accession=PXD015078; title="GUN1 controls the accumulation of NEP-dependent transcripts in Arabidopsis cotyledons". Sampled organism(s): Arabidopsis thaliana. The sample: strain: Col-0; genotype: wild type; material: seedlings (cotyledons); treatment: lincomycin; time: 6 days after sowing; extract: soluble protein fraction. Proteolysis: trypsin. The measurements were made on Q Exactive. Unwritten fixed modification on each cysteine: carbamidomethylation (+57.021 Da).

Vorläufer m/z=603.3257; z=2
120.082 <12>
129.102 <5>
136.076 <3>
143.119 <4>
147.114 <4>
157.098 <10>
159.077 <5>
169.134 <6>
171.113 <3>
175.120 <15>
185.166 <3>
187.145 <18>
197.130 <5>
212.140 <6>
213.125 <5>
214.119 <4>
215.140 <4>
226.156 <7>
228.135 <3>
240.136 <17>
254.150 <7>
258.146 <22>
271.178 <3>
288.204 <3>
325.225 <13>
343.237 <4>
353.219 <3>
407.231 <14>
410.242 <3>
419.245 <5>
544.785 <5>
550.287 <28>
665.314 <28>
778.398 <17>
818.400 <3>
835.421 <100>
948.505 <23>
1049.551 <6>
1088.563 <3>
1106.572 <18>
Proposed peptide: VGTLGLDMMLR - near certain
PTMs: none
Formula: C51H92N14O15S2
Monoisotopic mass: 1204.6308 Da
Precursor mass error: +5.0 ppm
Share of listed intensity explained: 80%
Bond coverage: 10 of 10
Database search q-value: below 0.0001
Observed mass: 1204.637 Da
Order not shown by the fragments: none
Fragment matches:
120.082 <12> ?
129.102 <5> a2
136.076 <3> ?
143.119 <4> LG-CO internal
147.114 <4> ?
157.098 <10> b2
159.077 <5> GT internal
169.134 <6> ?
171.113 <3> LG internal
175.120 <15> y1
185.166 <3> ?
187.145 <18> TL-CO internal
197.130 <5> TL-H2O internal
212.140 <6> ?
213.125 <5> ?
214.119 <4> ?
215.140 <4> TL internal
226.156 <7> ?
228.135 <3> ?
240.136 <17> b3-H2O
254.150 <7> ?
258.146 <22> b3
271.178 <3> y2-NH3
288.204 <3> y2
325.225 <13> ?
343.237 <4> ?
353.219 <3> b4-H2O
407.231 <14> ?
410.242 <3> b5-H2O
419.245 <5> y3
544.785 <5> y10-H2O 2+
550.287 <28> y4
665.314 <28> y5
778.398 <17> y6
818.400 <3> y7-NH3
835.421 <100> y7
948.505 <23> y8
1049.551 <6> y9
1088.563 <3> y10-H2O
1106.572 <18> y10